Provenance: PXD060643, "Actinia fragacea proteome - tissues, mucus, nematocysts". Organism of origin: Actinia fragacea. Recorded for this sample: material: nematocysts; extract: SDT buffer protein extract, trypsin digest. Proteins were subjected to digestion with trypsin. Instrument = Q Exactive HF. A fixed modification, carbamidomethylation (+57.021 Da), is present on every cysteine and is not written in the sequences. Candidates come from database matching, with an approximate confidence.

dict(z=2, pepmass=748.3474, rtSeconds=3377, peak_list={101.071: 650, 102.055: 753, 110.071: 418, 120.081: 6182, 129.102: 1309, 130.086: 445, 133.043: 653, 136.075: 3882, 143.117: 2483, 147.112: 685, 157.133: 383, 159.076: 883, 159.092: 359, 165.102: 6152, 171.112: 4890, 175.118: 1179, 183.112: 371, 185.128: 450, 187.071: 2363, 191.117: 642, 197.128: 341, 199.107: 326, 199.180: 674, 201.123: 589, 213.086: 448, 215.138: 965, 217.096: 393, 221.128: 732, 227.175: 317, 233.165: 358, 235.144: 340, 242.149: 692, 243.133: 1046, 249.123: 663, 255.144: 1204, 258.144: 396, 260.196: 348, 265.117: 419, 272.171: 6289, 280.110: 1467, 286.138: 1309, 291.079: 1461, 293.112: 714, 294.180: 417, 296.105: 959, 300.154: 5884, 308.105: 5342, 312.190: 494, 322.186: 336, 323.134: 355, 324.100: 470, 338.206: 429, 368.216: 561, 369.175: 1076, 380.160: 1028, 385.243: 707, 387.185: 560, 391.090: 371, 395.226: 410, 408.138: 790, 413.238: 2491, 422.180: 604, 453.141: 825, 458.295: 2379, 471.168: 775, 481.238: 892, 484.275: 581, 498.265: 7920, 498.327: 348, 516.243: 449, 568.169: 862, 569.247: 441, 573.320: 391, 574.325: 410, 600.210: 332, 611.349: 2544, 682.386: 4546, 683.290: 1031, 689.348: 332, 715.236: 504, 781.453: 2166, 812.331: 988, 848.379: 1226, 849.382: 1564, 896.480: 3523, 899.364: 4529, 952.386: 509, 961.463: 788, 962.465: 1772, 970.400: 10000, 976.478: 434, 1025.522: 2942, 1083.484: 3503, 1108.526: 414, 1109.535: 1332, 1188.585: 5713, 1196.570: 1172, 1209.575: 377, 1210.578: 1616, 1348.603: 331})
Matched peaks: 175.118 -> y1 +R, 272.171 -> y2 +P, 498.265 -> y4 +PE, 611.349 -> y5 +I, 682.386 -> y6 +A, 781.453 -> y7 +V, 896.480 -> y8 +D, 1025.522 -> y9 +E, 1188.585 -> y10 +Y, 1348.603 -> y11 +C, 308.105 -> b2 +FC, 471.168 -> b3 +Y, 600.210 -> b4 +E, 715.236 -> b5 +D, 255.144 -> y2-NH3, 481.238 -> y4-NH3, 280.110 -> a2, 286.138 -> DVA internal, 408.138 -> YED internal, 453.141 -> CYE internal, 568.169 -> CYED internal, 102.055 -> Imm-E, 120.081 -> Imm-F, 133.043 -> Imm-C(cam), 136.075 -> Imm-Y
Candidate: FCYEDVAIPEPR - confident, 99%
Molecular formula: C67H98N16O21S
Monoisotopic mass: 1494.6813 Da
Precursor mass error: -0.7 ppm
Explained intensity: 42%
Cleavages seen: 10 of 11
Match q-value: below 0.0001
Source protein: Probable quinone oxidoreductase (LOC116297740, A0A6P8HZU0)
Location: 46-57
Observed mass: 1494.680 Da